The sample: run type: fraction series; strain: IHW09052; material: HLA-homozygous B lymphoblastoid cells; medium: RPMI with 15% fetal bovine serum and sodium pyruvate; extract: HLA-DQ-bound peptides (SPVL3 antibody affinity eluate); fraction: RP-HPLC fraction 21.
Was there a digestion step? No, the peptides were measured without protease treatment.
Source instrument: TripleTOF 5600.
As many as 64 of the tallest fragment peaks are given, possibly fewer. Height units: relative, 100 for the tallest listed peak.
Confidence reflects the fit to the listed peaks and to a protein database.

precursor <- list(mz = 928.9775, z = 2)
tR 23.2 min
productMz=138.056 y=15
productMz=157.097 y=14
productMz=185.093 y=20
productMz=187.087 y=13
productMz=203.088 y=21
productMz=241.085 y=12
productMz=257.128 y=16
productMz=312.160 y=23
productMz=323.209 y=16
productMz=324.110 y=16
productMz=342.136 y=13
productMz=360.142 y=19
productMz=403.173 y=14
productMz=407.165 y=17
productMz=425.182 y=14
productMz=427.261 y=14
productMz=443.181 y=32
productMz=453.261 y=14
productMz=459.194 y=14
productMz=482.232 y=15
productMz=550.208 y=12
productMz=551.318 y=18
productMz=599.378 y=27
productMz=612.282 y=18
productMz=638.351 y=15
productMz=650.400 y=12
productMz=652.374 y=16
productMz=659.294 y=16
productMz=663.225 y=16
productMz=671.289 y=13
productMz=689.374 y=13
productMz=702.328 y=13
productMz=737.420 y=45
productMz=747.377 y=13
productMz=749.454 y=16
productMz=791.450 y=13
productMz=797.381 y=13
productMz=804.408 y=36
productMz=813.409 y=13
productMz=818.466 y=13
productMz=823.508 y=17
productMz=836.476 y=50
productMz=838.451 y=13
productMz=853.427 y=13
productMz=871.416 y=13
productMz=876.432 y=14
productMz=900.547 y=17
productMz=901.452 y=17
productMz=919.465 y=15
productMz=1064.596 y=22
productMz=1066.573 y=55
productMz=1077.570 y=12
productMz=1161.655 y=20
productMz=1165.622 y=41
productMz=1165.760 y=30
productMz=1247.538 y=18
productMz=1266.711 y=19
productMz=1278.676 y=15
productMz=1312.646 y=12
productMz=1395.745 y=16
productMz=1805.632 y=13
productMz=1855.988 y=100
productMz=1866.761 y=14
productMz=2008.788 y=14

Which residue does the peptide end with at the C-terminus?
The residue is asparagine (N).

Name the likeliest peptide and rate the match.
{"SPPKDLVVTEVTEETVN": 0.99}

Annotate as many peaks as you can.
157.097 [a2], 185.093 [b2], 323.209 [PPK internal], 360.142 [TEE internal], 551.318 [PPKDL internal], 638.351 [b6], 689.374 [b13-18^2], 737.420 [b7], 804.408 [b15-18^2], 813.409 [b15^2], 818.466 [b8-18], 836.476 [b8], 1066.573 [b10], 1266.711 [b12], 1395.745 [b13]

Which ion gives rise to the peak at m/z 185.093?
m/z 185.093 is assigned as b2, that is, the first 2 residues (SP), charge 1+.

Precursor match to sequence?
Computed m/z 928.9780, giving -0.6 ppm error.